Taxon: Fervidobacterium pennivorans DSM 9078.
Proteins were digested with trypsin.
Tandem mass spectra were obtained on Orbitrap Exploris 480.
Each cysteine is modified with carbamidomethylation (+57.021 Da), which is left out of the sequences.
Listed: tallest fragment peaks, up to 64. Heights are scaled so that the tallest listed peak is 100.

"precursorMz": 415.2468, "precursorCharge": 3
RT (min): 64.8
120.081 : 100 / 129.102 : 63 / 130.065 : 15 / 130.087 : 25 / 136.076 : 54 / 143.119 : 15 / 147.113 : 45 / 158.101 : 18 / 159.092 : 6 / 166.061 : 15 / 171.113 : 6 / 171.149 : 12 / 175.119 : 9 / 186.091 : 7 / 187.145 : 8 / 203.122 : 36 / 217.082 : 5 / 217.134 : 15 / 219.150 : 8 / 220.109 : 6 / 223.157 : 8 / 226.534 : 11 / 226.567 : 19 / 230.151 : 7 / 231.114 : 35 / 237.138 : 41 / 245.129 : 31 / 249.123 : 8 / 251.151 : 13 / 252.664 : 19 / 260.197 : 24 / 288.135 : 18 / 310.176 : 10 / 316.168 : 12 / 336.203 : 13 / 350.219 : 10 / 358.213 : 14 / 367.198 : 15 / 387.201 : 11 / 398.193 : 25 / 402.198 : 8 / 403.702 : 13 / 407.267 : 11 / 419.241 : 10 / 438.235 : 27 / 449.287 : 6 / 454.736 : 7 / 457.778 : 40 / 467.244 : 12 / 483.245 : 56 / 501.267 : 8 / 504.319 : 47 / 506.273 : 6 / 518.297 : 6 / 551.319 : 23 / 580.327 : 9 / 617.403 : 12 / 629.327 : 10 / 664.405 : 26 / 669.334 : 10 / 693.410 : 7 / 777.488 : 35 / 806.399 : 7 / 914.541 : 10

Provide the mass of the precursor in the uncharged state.
1242.719 Da [(m/z − 1.00728) × 3].

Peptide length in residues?
The peptide is 11 residues long.

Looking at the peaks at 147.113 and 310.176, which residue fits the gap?
The observed gap, 163.063, agrees with the residue mass of tyrosine (Y), 163.063.

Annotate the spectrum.
129.10 [y1-H2O+] | 136.08 [immonium Y] | 147.11 [y1+] | 457.78 [y8++] | 203.12 [a2+] | 231.11 [b2+] | 777.49 [y7+] | 438.24 [y4+] | 664.41 [y6+] | 130.09 [y1-NH3+] | 551.32 [y5+] | 367.20 [y3+] | 336.20 [int VVH] | 467.24 [b4+] | 914.54 [y8+] | 310.18 [y2+] | 350.22 [int VHL] | 580.33 [b5+] | 693.41 [b6+] | 449.29 [int VVHL]

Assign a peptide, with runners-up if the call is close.
MVVHLLLAGYK (99%)
Apparently also in the isolation window: TKDGVQLPFLK, charge 3, m/z 415.91; its peaks: 230.15 [b2+] | 260.20 [y2+] | 402.20 [b4+] | 407.27 [y3+] | 501.27 [b5+] | 504.32 [y4+] | 617.40 [y5+] | 629.33 [b6+]